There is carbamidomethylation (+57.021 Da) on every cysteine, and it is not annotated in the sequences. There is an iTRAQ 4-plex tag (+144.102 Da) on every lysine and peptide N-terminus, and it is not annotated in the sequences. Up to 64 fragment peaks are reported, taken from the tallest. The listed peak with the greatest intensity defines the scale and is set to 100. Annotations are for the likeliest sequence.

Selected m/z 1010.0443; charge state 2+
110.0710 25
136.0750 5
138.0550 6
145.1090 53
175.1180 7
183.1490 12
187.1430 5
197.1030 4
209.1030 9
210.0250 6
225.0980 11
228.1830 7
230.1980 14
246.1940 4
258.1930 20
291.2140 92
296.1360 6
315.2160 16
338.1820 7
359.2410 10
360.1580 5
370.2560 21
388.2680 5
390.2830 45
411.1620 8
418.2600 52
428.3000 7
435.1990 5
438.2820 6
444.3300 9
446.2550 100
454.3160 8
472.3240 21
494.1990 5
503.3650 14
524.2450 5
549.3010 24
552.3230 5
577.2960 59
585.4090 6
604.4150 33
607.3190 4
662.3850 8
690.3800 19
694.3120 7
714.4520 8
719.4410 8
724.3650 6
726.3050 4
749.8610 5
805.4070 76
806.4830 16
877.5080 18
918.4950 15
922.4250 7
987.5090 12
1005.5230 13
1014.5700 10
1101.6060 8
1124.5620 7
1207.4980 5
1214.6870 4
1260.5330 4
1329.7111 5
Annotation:
110.0710: imm(H)
145.1090: cleaved tag
197.1030: internal-SH-CO
209.1030: internal-HA
225.0980: internal-SH
230.1980: a1
258.1930: b1
291.2140: y1
296.1360: internal-SHA
315.2160: b2
338.1820: internal-LSH
360.1580: internal-MID
390.2830: y2
411.1620: internal-HASD
418.2600: a3
446.2550: b3
503.3650: y3
549.3010: a4
577.2960: b4
604.4150: y4
607.3190: b10(2+)
662.3850: a5
690.3800: b5
719.4410: y5
749.8610: b13-H2O(2+)
805.4070: b6
877.5080: y7
918.4950: b7
987.5090: b8-H2O
1005.5230: b8
1014.5700: y8
1101.6060: y9
1124.5620: b9-H2O
1214.6870: y10
1329.7111: y11
Peptide matches:
1. LGMMIDLSHASDTLVK (99%)
PTMs: only the fixed ones; Formula: C82[13C]6H151N21[15N]2O26S2; Calculated mass: 2018.0784 Da; Precursor error: -2.2 ppm; Backbone bonds with an ion: 15 of 15; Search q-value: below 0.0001; Protein: Dipeptidase 3 (Dpep3, Q9DA79); Neutral mass: 2018.074 Da; Residues the ladder does not order: none

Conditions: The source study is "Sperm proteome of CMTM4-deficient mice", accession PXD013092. The specimen is from Mus musculus. The sample: material: sperm; itraq mix: Cmtm4 knockout and wild type. Protein cleavage by trypsin. Mass spectrometer used: Q Exactive.